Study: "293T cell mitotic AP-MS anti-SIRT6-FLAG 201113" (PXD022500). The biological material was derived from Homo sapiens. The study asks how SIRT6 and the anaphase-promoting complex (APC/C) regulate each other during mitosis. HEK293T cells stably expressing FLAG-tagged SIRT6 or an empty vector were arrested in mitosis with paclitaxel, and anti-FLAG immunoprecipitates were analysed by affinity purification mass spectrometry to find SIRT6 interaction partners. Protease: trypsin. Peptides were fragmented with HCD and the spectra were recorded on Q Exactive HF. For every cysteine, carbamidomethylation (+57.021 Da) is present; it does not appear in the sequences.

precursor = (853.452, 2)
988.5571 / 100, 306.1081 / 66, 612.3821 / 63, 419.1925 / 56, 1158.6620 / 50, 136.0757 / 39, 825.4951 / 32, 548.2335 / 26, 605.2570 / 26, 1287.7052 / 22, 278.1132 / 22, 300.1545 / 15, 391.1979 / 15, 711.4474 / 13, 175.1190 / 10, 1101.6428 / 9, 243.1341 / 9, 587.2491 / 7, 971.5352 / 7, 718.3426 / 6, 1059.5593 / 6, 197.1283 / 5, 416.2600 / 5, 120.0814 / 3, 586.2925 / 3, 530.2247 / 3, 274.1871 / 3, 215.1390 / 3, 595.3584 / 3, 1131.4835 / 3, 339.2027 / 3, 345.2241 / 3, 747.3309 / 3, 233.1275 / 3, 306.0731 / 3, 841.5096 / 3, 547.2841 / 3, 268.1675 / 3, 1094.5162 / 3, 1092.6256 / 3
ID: (+27.99)-NYLEGIYNVPVAAVR (0.90)
Intensity explained: 95% | Precursor neutral mass: 1704.889 Da | Stretches of unproven order: N1-Y2, P10-V11
Identified fragments: 136.0757 -> Y immonium | 175.1190 -> y1 | 197.1283 -> int. VP | 215.1390 -> int. LE-CO | 243.1341 -> int. LE | 268.1675 -> int. PVA | 274.1871 -> y2 | 278.1132 -> a2 | 300.1545 -> int. LEG | 306.1081 -> b2 | 339.2027 -> int. PVAA | 345.2241 -> y3 | 391.1979 -> a3 | 416.2600 -> y4 | 419.1925 -> b3 | 530.2247 -> b4-H2O | 548.2335 -> b4 | 587.2491 -> b5-H2O | 595.3584 -> y6-NH3 | 605.2570 -> b5 | 612.3821 -> y6 | 711.4474 -> y7 | 718.3426 -> b6 | 825.4951 -> y8 | 971.5352 -> y9-NH3 | 988.5571 -> y9 | 1094.5162 -> b9 | 1101.6428 -> y10 | 1158.6620 -> y11 | 1287.7052 -> y12